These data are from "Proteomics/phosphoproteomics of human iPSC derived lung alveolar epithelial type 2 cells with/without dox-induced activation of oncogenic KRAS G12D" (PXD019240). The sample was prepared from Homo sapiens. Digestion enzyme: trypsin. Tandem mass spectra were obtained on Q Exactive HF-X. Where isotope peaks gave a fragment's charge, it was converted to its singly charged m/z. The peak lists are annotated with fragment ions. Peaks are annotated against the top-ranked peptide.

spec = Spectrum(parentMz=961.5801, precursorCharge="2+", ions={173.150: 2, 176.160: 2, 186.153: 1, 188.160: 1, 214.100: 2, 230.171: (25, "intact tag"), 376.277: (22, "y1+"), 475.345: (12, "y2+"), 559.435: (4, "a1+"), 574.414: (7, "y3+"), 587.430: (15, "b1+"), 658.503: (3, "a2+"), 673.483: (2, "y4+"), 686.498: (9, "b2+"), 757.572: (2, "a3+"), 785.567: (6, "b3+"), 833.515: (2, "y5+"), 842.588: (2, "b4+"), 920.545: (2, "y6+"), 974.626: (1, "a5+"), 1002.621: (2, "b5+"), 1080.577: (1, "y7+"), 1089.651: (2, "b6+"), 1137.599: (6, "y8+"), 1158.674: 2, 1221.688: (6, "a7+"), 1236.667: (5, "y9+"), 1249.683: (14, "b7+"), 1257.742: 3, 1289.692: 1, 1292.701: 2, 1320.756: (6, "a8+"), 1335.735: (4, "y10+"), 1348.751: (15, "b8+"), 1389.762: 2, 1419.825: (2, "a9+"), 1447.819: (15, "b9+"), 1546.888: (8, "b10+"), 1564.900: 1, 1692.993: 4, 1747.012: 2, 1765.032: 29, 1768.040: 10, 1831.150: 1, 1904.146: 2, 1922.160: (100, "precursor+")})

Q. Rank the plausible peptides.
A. (tmt)-K(tmt)VVGC(cam)SC(cam)VVVK(tmt)
How sure: near certain